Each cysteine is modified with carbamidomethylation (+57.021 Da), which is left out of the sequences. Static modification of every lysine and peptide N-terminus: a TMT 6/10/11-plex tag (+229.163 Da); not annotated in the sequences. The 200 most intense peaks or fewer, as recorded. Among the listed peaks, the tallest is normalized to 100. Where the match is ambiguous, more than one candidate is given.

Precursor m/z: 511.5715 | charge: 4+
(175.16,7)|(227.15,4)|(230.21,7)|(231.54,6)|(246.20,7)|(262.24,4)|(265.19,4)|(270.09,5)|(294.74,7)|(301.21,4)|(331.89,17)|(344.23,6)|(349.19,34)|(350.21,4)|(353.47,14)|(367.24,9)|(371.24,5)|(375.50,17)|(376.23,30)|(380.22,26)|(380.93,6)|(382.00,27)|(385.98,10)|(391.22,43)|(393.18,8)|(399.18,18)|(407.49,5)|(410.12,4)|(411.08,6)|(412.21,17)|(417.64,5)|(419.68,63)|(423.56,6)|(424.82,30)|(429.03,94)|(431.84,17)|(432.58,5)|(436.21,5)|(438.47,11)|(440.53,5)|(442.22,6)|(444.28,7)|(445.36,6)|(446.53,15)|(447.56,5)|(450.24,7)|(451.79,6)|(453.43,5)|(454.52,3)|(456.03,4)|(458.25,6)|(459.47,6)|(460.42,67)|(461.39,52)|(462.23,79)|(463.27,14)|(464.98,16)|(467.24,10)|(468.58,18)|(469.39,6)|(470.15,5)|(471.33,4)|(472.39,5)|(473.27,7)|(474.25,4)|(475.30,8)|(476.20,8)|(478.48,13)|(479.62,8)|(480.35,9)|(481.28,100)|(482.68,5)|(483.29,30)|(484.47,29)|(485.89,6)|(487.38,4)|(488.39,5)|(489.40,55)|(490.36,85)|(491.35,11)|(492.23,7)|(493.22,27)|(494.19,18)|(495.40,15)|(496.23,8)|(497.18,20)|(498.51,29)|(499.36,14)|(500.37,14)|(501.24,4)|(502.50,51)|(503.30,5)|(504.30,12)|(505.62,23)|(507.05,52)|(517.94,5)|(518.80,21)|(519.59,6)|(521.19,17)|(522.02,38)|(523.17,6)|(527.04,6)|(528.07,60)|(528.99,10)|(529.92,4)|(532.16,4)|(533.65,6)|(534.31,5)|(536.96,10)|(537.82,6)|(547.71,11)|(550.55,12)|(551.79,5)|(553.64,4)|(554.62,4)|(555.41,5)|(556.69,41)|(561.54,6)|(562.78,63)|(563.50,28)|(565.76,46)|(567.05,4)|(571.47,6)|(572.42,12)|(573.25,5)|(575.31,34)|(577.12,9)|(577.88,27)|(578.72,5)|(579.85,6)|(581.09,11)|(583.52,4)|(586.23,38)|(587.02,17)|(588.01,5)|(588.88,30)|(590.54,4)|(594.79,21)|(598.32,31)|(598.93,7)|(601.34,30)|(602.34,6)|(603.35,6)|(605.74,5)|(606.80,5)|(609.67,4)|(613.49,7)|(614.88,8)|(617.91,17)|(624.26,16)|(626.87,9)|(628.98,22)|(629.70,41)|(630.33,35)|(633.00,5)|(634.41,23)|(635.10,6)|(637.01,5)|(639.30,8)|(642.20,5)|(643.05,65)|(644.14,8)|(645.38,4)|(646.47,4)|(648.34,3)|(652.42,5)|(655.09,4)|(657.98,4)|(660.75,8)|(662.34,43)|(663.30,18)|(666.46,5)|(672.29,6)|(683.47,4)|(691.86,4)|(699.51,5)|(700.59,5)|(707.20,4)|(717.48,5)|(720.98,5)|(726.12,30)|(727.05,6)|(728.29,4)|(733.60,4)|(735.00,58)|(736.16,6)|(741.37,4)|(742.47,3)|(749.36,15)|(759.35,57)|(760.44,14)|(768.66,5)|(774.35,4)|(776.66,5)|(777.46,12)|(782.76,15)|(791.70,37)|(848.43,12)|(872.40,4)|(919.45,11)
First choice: SRDKLILPSIISSR, 0.99
Modifications: only the fixed ones
Calculated mass: 2042.2618 Da
Share of listed intensity explained: 21%
Cleavages seen: 6 of 13
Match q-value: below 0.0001
Taxon: Rattus norvegicus
Observed mass: 2042.257 Da
Peak assignments: 349.19: y3+ | 462.23: y4+ | 575.31: y5+ | 662.34: y6+ | 759.35: y7+ | 380.22: y7++ | 493.22: y9++ | 643.05: b7++ | 429.03: b7+++ | 735.00: b9++ | 791.70: b10++ | 507.05: precursor-H2O++++ | 350.21: y3+ isotope | 463.27: y4+ isotope | 663.30: y6+ isotope | 760.44: y7+ isotope

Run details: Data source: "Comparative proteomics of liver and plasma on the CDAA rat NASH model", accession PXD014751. Source species: Rattus norvegicus. Digest: trypsin. For these measurements the instrument was Orbitrap Fusion Lumos and fragmentation was done by CID. The fragment scans are low resolution (about ±0.5 m/z).